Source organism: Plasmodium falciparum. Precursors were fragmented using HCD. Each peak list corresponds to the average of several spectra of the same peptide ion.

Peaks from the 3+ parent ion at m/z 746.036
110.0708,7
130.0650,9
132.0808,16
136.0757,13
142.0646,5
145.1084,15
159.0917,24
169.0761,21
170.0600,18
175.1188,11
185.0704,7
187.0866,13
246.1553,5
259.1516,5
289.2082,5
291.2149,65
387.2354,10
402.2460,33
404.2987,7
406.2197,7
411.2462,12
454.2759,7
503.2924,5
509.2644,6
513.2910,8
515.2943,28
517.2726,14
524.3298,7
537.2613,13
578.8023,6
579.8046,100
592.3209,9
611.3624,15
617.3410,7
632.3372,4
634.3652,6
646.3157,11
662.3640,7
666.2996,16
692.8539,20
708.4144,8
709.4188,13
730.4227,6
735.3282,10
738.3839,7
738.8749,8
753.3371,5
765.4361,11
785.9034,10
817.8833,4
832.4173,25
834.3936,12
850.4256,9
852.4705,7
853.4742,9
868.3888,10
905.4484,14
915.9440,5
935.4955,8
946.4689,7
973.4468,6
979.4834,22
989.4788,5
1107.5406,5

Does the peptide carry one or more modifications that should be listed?
Yes, it bears an iTRAQ 4-plex tag on the N-terminus and an iTRAQ 4-plex tag on K16.

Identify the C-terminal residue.
The residue is lysine (K).

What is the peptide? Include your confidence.
[iTRAQ4plex]-NFMESVPEPRPSEWDK[iTRAQ4plex], secure

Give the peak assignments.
{"579.8046": "y8²⁺", "291.2149": "y1", "159.0917": "immonium W", "692.8539": "y10²⁺", "666.2996": "b4", "145.1084": "whole tag", "905.4484": "y6", "537.2613": "b3", "834.3936": "b6-H2O", "785.9034": "y12²⁺", "735.3282": "b5-H2O", "850.4256": "y13²⁺", "592.3209": "y3", "406.2197": "b2", "509.2644": "a3", "973.4468": "b15²⁺", "753.3371": "b5", "989.4788": "y15²⁺", "259.1516": "b1"}

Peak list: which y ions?
y1, y3, y6, y8, y10, y12, y13 and y15.

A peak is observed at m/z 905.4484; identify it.
Peak at m/z 905.4484, assigned y6: the last 6 residues (PSEWDK), charge 1+.